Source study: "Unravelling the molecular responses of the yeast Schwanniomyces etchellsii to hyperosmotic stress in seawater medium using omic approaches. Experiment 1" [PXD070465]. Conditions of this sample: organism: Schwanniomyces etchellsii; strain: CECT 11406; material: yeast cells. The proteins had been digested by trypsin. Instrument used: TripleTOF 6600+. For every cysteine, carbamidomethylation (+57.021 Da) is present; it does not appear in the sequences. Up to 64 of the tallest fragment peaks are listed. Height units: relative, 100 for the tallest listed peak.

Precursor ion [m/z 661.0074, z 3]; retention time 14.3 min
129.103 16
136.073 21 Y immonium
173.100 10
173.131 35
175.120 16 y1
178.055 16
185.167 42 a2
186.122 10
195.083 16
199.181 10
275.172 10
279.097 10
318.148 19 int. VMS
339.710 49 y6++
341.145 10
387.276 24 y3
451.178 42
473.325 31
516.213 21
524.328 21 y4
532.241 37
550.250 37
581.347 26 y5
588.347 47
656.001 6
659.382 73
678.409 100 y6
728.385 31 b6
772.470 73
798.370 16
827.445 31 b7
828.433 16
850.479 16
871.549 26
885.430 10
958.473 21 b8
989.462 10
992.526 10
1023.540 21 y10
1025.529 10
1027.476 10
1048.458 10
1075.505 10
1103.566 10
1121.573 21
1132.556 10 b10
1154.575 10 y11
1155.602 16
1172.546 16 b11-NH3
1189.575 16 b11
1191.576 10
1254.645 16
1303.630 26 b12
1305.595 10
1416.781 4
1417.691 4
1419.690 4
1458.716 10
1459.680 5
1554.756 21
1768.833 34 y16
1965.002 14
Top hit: IVNTHYVMSSGNPGHLVR
Probability correct: 99%
Modified residues: none | Calculated monoisotopic mass: 1980.0000 Da | Matched intensity: 40% | Cleavages seen: 11 of 17 | Neutral mass: 1980.000 Da